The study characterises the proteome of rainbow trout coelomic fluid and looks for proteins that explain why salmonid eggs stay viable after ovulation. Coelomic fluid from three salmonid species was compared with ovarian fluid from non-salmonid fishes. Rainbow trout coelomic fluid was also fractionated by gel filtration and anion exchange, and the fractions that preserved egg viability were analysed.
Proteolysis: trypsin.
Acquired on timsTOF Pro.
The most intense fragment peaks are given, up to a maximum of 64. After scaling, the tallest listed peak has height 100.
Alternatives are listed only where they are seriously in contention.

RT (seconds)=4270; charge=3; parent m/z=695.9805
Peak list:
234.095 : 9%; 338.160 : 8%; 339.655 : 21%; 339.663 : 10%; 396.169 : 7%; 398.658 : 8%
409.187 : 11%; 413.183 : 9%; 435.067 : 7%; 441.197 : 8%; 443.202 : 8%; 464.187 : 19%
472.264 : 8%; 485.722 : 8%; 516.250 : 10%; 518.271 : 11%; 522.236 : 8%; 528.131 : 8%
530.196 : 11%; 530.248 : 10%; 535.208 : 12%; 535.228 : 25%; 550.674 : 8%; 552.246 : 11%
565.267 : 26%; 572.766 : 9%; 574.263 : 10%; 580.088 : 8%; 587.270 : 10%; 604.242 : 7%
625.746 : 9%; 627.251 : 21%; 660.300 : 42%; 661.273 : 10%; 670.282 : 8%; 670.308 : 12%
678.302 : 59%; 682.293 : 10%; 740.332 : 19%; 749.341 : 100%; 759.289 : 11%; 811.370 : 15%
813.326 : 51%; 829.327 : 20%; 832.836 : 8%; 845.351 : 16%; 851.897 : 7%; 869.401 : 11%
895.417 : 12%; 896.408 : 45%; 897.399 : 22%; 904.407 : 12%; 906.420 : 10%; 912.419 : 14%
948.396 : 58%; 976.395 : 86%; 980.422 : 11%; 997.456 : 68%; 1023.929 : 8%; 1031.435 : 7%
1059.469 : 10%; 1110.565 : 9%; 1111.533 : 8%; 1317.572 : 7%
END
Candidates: {"MFAPHNDYITFAC[+57.0215]QWGK": "99%"}
Chemical formula: C96H132N24O25S2
Calculated monoisotopic mass: 2084.9237 Da
Precursor error: -1.9 ppm
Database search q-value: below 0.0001
Source protein: Complement factor H-related protein 2-like isoform X1 (LOC109059361, A0A9Q9XYA2)
Observed mass: 2084.920 Da
Order not shown by the fragments: M1-F2, A3-D7, Q14-K17
Ion assignments:
y4	518.271
y5	678.302
y5++	339.655
y6	749.341
y7	896.408
y8	997.456
y15++	904.407
b7	813.326
b8	976.395
y5-NH3	661.273
y8-NH3	980.422
y13-H2O++	811.370
y15-H2O++	895.417
b7-NH3++	398.658
b11-H2O++	660.300
a8	948.396
int(PHND)	464.187
int(HNDY)	530.196
int(PHNDY)	627.251
int(PHNDYI)	740.332